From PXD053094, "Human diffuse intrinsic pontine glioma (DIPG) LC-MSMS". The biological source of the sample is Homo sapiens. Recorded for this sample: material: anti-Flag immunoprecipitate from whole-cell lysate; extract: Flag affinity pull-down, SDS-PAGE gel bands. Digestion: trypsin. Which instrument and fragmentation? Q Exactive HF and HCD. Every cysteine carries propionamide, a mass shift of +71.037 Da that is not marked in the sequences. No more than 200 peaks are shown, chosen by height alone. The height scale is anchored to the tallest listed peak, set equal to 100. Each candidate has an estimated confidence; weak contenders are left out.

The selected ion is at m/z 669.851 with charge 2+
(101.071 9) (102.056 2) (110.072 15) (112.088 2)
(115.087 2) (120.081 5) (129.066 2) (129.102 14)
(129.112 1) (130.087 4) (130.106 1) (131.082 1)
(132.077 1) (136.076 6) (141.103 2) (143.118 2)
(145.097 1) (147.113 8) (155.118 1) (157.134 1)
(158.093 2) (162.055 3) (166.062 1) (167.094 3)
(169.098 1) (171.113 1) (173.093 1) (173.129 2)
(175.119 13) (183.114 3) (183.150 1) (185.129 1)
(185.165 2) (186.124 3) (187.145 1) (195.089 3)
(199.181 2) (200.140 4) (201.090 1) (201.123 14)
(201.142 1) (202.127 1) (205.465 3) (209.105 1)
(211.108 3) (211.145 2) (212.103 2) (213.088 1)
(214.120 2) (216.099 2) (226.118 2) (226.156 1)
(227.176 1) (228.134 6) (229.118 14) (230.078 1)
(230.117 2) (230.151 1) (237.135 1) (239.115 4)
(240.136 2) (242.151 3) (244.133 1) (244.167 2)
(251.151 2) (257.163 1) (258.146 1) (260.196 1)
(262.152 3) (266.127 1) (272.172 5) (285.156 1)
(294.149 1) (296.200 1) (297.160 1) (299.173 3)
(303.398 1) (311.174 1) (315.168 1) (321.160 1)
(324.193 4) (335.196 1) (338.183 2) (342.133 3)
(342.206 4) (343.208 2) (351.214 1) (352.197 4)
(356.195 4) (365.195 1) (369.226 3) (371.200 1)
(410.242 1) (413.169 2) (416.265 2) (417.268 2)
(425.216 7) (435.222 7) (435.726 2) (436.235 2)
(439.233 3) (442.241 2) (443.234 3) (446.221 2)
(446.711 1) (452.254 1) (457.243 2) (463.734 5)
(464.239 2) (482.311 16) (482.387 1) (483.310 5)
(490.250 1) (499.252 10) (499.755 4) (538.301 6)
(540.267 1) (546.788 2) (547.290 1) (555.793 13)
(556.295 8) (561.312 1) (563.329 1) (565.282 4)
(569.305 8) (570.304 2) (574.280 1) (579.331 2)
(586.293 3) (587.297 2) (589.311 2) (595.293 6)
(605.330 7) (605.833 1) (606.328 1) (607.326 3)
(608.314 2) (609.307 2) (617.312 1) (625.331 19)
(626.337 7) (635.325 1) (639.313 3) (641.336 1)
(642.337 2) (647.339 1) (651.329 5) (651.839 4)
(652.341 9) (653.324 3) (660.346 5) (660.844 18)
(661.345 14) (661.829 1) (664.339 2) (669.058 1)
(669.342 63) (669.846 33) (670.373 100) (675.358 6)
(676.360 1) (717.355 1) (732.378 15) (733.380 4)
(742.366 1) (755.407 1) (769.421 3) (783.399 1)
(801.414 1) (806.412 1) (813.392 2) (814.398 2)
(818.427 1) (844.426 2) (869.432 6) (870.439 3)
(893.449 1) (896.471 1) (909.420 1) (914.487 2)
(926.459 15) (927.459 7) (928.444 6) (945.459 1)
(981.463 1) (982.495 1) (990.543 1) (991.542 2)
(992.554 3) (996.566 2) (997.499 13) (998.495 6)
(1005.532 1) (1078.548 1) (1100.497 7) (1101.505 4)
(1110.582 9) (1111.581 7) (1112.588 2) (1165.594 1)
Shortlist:
1. EVLAGHGHLYSR (very high, 99%)
PTMs: none
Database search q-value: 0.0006
Taxon: Homo sapiens
Specificity: one end was not made by the enzyme
What each peak is: {"101.071": "int(AG-CO)", "102.056": "a1+", "110.072": "imm H", "112.088": "imm R-NH3", "129.066": "int(AG)", "129.112": "imm R", "136.076": "imm Y", "157.134": "int(LA-CO)", "158.093": "y1-NH3+", "167.094": "int(GH-CO)", "175.119": "y1+", "185.129": "int(LA)", "195.089": "int(GH)", "201.123": "a2+", "202.127": "a2+ iso1", "211.108": "b2-H2O+", "229.118": "b2+", "242.151": "int(LAG)", "251.151": "int(HL)", "262.152": "y2+", "266.127": "int(AGH)", "324.193": "b3-H2O+", "342.206": "b3+", "343.208": "b3+ iso1", "425.216": "y3+", "435.222": "y7++", "435.726": "y7++ iso1", "452.254": "b5-H2O+", "463.734": "y8++", "464.239": "y8++ iso1", "490.250": "y9-H2O++", "499.252": "y9++", "499.755": "y9++ iso1", "538.301": "y4+", "546.788": "y10-H2O++", "547.290": "y10-H2O++ iso1", "555.793": "y10++", "556.295": "y10++ iso1", "589.311": "b6-H2O+", "605.330": "y11++", "605.833": "y11++ iso1", "607.326": "b6+", "660.844": "precursor-H2O++", "661.345": "precursor-H2O++ iso1", "664.339": "b7+", "669.846": "precursor++", "675.358": "y5+", "676.360": "y5+ iso1", "732.378": "y6+", "733.380": "y6+ iso1", "783.399": "b8-H2O+", "869.432": "y7+", "870.439": "y7+ iso1", "896.471": "b9-H2O+", "914.487": "b9+", "926.459": "y8+", "927.459": "y8+ iso1", "997.499": "y9+", "998.495": "y9+ iso1", "1110.582": "y10+", "1111.581": "y10+ iso1", "1112.588": "y10+ iso2"}